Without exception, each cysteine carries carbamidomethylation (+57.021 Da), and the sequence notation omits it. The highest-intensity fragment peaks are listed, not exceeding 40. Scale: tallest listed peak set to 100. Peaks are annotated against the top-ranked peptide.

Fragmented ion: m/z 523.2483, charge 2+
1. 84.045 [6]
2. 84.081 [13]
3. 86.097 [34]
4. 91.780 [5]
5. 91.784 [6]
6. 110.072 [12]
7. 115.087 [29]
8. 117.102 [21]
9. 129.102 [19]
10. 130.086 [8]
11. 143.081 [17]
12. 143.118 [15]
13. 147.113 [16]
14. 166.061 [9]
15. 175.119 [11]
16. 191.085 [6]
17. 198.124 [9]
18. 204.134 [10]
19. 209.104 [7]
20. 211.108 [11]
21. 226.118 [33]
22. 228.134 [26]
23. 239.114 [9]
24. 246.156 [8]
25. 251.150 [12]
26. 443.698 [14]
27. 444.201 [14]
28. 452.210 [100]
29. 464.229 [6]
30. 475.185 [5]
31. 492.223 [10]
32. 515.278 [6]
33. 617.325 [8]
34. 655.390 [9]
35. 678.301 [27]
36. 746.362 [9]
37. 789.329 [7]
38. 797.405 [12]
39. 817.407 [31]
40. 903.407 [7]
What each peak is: 84.045 imm(Q-NH3); 84.081 imm(K-NH3); 115.087 a2; 129.102 y1-H2O; 130.086 y1-NH3; 143.081 b2; 147.113 y1; 204.134 y2; 443.698 y7-NH3^2+; 444.201 y7-NH3^2+ M+1; 452.210 y7^2+; 492.223 y4; 678.301 y5; 789.329 y6-NH3; 903.407 y7
Proposed peptide: AAPQWCQGK, probability 0.99
Mods: only the fixed ones; Elemental formula: C45H68N14O13S; Calculated monoisotopic mass: 1044.4811 Da; Mass error: +0.9 ppm; Backbone bonds with an ion: 5 of 8; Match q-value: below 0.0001; Taxon: Mus musculus; Order taken from the database: P3-Q4, C6-Q7

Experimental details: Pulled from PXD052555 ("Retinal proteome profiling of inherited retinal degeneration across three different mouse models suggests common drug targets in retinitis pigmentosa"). The biological material was derived from Mus musculus. The sample: material: retina; genotype: wild type; health: healthy; time: postnatal day 38; setting: dark rearing to postnatal day 28, then cyclic light rearing for 9 days; sex: male. Protein digestion was performed with trypsin. The measurements used Q Exactive as the mass spectrometer and HCD for fragmentation.